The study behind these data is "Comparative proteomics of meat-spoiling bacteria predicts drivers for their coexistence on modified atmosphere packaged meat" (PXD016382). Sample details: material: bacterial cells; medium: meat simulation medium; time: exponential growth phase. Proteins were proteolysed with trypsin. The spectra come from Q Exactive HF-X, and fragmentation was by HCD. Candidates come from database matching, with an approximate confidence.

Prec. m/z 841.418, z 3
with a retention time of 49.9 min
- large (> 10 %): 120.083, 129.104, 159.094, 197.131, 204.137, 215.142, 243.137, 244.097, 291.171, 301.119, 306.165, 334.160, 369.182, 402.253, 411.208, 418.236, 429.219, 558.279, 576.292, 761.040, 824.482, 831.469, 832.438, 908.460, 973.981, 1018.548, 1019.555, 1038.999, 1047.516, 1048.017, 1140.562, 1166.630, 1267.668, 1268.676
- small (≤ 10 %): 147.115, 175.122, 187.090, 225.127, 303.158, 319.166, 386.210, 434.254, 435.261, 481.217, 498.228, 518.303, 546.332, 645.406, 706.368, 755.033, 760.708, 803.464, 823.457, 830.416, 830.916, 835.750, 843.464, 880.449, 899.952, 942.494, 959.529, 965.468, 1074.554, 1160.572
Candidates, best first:
- EIWFMGVDRDQADQGEVKVDGK, high
Modified residues: none
Monoisotopic mass: 2521.1907 Da
Matched intensity: 71%
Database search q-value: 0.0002
Precursor neutral mass: 2521.232 Da
Fragment assignments:
147.115 → y1
204.137 → y2
319.166 → y3
418.236 → y4
546.332 → y5
645.406 → y6
831.469 → y8
959.529 → y9
1074.554 → y10
830.416 → y15++
908.460 → y17++
973.981 → y18++
1047.516 → y19++
1140.562 → y20++
760.708 → y20+++
243.137 → b2
429.219 → b3
576.292 → b4
129.104 → y1-H2O
942.494 → y9-NH3
899.952 → y17-NH3++
965.468 → y18-NH3++
1038.999 → y19-NH3++
225.127 → b2-H2O
411.208 → b3-H2O
558.279 → b4-H2O
215.142 → a2
244.097 → internal-DQ
301.119 → internal-DQG
306.165 → internal-WF-CO
334.160 → internal-WF
120.083 → immonium F
159.094 → immonium W
761.040 → y20+++ isotope
830.916 → y15++ isotope
1048.017 → y19++ isotope